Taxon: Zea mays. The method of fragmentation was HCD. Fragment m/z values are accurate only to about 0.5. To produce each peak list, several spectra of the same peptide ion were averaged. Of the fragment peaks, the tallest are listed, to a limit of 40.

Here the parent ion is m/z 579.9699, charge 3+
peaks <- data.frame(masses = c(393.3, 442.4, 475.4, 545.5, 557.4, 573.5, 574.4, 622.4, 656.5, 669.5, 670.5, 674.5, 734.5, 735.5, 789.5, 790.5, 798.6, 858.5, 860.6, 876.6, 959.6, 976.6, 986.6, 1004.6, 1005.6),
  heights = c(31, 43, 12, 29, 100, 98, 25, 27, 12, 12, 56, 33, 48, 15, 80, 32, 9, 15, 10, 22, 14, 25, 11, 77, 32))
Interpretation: RLFGVTDSQIDIAM[Oxidation]R (90%)
Intensity explained: 66% | Bond coverage: 6 of 14
Peak annotations: y3 at 393.3, y8^2 at 475.4, a5 at 545.5, b5 at 573.5, b5 13C at 574.4, b6-H2O at 656.5, b6 at 674.5, y6 at 734.5, y6 13C at 735.5, b7 at 789.5, b7 13C at 790.5, b8-H2O at 858.5, b8 at 876.6, b9-H2O at 986.6, b9 at 1004.6, b9 13C at 1005.6